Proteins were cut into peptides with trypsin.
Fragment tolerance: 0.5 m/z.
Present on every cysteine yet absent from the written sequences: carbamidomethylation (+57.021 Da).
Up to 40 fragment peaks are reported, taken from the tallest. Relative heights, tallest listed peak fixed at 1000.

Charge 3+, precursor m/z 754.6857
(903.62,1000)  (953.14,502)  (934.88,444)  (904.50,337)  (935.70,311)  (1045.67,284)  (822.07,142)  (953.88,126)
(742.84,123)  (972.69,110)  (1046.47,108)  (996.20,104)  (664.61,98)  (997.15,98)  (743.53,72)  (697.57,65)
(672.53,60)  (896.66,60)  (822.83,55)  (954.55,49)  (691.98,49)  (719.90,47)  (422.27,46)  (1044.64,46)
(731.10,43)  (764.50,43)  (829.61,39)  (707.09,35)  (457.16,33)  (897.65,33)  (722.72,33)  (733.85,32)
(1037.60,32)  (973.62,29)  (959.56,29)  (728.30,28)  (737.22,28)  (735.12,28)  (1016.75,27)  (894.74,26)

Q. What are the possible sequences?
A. ATGQVYDDFIDEFMEAVRR (99%)

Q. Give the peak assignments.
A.
y14++ 903.62
y15++ 953.14
y17++ 1045.67
y13++ 822.07
b18++ 1044.64
y12++ 764.50
y11++ 707.09
b5 457.16
y8 1037.60

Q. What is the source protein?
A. Malic enzyme (A0A8W8JA78), residues 258 to 276 (not unique: other genes encoding it, 2).